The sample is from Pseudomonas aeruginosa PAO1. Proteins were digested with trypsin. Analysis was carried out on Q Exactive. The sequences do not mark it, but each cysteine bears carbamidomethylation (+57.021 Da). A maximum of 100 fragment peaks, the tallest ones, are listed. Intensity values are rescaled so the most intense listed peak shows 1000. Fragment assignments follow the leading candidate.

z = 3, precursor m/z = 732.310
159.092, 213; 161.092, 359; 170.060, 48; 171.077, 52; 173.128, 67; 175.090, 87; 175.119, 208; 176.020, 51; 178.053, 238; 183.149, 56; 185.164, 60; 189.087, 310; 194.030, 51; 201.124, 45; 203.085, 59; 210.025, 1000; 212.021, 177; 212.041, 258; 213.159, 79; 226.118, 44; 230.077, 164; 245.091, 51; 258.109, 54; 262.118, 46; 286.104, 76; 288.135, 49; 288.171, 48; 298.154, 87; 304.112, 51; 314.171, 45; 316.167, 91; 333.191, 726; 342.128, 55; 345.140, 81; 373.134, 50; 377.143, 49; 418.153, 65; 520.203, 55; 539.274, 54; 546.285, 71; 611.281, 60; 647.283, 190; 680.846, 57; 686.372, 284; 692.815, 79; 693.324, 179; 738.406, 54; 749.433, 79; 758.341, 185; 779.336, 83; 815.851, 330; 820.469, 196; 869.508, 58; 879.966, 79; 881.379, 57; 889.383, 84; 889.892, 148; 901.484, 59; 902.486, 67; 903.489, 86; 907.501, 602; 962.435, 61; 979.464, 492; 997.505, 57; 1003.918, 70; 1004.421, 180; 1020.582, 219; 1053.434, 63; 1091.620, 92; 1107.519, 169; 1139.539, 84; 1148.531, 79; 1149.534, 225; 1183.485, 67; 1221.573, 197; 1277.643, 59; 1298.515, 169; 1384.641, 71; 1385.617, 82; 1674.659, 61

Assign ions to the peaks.
y2 +WK	333.191
y4 +YD	611.281
y7 +PDR	979.464
y9 +GA	1107.519
y10 +N	1221.573
y11(2+) +Y	692.815
y12(2+) +M	758.341
y13(2+) +D	815.851
y14(2+) +F	889.383
y16(2+) +DN	1003.918
b2 +TS	189.087
b3 +D	304.112
b4 +N	418.153
y2-17	316.167
y7-17	962.435
b2-18	171.077
b3-18	286.104
a2	161.092
int GAP	226.118
int DNF	377.143
W immonium	159.092
y14(2+) iso1	889.892

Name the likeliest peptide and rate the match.
TSDNFDMYNGAPDRYDWK (0.99)